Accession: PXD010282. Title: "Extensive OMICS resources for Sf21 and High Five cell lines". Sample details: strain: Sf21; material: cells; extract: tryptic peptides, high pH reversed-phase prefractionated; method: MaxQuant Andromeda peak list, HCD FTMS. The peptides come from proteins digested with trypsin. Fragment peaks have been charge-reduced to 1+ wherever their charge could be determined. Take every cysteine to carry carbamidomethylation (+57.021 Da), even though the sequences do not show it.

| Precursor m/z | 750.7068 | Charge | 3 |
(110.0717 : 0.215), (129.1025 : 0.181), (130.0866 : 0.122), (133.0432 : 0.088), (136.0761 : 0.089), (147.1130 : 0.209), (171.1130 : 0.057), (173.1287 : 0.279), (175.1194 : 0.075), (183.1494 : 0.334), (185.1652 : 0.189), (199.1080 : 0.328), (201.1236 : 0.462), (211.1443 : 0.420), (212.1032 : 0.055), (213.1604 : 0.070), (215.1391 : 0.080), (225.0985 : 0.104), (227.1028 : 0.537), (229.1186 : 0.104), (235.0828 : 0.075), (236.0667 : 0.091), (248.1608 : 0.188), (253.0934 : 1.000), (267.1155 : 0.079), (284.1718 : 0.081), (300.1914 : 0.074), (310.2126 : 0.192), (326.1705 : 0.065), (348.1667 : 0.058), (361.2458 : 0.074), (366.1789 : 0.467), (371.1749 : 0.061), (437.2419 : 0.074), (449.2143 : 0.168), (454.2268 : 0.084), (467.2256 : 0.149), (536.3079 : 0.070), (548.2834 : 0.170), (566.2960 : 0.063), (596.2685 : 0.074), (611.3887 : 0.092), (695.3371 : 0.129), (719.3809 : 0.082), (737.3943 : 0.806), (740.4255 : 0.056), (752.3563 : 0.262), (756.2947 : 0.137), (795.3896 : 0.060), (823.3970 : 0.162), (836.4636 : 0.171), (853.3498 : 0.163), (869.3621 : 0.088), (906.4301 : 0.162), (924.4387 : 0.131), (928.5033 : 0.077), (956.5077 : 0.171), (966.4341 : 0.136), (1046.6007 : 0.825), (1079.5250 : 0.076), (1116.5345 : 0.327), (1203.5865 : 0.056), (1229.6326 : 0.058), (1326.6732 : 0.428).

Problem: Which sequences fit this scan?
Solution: DHITVEGATPLCSEEHLITK
Match confidence: 99%

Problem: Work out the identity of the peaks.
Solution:
  110.0717 imm H
  129.1025 y1-H2O
  130.0866 y1-NH3
  133.0432 imm C(cam)
  147.1130 y1
  171.1130 internal TP-CO
  173.1287 internal TV-CO
  183.1494 internal PL-CO
  199.1080 internal TP
  201.1236 internal TV
  211.1443 internal PL
  215.1391 internal IT
  225.0985 a2
  229.1186 internal VE
  235.0828 b2-H2O
  248.1608 y2
  253.0934 b2
  361.2458 y3
  366.1789 b3
  371.1749 internal PLC
  449.2143 b4-H2O
  467.2256 b4
  548.2834 b5-H2O
  566.2960 b5
  611.3887 y5
  695.3371 b6
  740.4255 y6
  752.3563 b7
  823.3970 b8
  906.4301 b9-H2O
  924.4387 b9
  956.5077 y8
  1116.5345 y9
  1229.6326 y10
  1326.6732 y11